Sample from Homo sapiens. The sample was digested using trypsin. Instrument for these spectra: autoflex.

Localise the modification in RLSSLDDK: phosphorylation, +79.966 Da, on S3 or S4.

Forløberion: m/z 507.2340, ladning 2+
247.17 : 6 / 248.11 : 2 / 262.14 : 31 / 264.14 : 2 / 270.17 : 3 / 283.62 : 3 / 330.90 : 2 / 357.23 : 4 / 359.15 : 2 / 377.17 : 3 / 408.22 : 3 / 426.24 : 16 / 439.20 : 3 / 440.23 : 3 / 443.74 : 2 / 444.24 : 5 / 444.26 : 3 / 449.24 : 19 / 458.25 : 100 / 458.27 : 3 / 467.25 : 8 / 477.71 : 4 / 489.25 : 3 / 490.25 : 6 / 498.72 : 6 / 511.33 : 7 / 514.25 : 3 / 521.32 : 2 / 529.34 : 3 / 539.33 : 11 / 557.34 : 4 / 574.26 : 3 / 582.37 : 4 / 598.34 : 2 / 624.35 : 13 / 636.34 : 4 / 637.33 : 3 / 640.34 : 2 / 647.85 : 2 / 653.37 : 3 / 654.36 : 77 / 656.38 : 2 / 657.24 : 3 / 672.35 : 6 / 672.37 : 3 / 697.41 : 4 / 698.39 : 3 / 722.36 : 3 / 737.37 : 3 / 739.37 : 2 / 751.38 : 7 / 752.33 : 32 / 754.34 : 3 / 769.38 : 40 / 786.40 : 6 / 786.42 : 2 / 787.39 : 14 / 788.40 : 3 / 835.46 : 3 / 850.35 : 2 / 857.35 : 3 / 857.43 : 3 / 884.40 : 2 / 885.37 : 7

site: S4 | peptide: RLSS[Phospho]LDDK. The evidence from b3 at 357.23 and y5 at 657.24 fits S4 and not S3.

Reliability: 90%
Other possibilities: RLS[Phospho]SLDDK 5%
Peaks accounted for, taking the likeliest candidate: y2 (262.14) | b5-H3PO4²⁺ (270.17) | b3 (357.23) | y3-H2O (359.15) | y3 (377.17) | b4-H3PO4 (426.24) | precursor-H3PO4²⁺ (458.25) | y4 (490.25) | precursor-NH3²⁺ (498.72) | b5-H3PO4 (539.33) | b6-H3PO4 (654.36) | y5 (657.24) | b6 (752.33) | b7-H3PO4 (769.38) | b7-NH3 (850.35) | y7 (857.35)